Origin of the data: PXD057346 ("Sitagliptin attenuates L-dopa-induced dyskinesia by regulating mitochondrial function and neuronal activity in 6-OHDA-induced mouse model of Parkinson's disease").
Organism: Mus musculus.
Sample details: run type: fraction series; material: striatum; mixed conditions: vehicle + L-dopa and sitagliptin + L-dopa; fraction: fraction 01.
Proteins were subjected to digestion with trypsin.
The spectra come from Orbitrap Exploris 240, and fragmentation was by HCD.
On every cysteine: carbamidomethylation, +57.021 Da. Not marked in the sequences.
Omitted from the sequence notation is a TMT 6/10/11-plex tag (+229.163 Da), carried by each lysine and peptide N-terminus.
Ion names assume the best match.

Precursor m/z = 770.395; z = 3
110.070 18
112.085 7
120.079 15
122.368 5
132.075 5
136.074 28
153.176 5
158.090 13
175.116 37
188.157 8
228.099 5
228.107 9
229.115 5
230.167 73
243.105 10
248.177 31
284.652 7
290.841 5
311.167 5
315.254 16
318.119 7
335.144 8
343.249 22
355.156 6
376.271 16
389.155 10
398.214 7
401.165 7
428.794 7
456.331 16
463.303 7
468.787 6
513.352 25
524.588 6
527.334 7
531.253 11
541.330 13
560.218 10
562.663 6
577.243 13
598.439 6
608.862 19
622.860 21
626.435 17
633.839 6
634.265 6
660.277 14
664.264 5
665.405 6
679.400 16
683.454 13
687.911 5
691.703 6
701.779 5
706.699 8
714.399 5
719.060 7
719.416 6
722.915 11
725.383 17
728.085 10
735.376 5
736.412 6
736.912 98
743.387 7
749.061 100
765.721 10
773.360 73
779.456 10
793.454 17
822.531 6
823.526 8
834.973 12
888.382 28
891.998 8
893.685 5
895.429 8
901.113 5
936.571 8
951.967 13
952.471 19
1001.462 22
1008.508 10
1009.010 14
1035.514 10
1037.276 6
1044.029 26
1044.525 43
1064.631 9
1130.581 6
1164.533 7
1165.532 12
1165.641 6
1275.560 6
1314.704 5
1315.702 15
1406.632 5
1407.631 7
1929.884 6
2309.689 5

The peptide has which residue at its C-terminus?
Arginine [R].

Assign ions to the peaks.
112.085 imm(R-NH3), 136.074 imm(Y), 158.090 y1-NH3, 175.116 y1, 230.167 intact tag, 315.254 a1, 318.119 y2-NH3, 335.144 y2, 343.249 b1, 456.331 b2, 468.787 b7-NH3++, 513.352 b3, 541.330 b8++, 560.218 y4-NH3, 577.243 y4, 598.439 a4, 622.860 b9++, 626.435 b4, 660.277 y5-CH4SO, 679.400 b10++, 683.454 b5, 736.912 b11++, 749.061 parent-CH4SO+++, 773.360 y6-CH4SO, 793.454 b12++, 822.531 b6-NH3, 888.382 y7-CH4SO, 936.571 b7-NH3, 1001.462 y8-CH4SO, 1064.631 b8-NH3, 1164.533 y9-CH4SO, 1406.632 y11-CH4SO, 1407.631 y11-CH4SO iso1

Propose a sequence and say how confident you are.
LLGIGRNQYIDLM[Oxidation]NQCR (confidence 0.99)